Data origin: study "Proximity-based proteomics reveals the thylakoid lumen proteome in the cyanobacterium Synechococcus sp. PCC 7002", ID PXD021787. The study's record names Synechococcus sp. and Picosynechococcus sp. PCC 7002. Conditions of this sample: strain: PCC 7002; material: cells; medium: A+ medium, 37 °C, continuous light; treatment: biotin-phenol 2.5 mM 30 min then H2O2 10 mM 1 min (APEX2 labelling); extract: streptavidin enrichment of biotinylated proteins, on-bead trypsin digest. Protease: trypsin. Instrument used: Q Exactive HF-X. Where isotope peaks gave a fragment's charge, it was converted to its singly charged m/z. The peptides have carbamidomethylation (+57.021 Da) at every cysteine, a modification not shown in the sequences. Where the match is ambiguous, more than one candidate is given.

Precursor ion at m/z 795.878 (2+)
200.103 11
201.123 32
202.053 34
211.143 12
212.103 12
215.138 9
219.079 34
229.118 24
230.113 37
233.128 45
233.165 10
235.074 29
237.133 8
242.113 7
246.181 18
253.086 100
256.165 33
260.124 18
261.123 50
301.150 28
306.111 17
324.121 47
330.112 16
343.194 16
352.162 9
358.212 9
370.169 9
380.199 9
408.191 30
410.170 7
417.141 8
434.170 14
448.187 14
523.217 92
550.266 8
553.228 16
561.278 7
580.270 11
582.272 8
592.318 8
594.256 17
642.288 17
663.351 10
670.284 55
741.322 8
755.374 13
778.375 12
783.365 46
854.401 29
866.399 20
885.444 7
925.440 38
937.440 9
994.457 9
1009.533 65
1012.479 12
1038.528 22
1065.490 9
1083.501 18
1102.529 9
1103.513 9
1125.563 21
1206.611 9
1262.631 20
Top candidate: IAAPYFDFITQAM(+15.99)S
Confidence: 99%
Also possible: n/a
Explained intensity: 46% | Cleavages seen: 7 of 13 | Order not shown by the fragments: I1-A3, P4-F6, T10-Q11, M13-S14
Peaks accounted for:
y2-18 235.074
y2 253.086
b3 256.165
y3-64 260.124
internal TQA 301.150
y3-18 306.111
y3 324.121
internal ITQ 343.194
internal PYF 408.191
internal FDF 410.170
y4-18 434.170
internal TQAM(+15.99) 448.187
internal PYFD 523.217
y5 553.228
b6 663.351
internal PYFDF 670.284
b7 778.375
internal PYFDFI 783.365
b8 925.440
b9 1038.528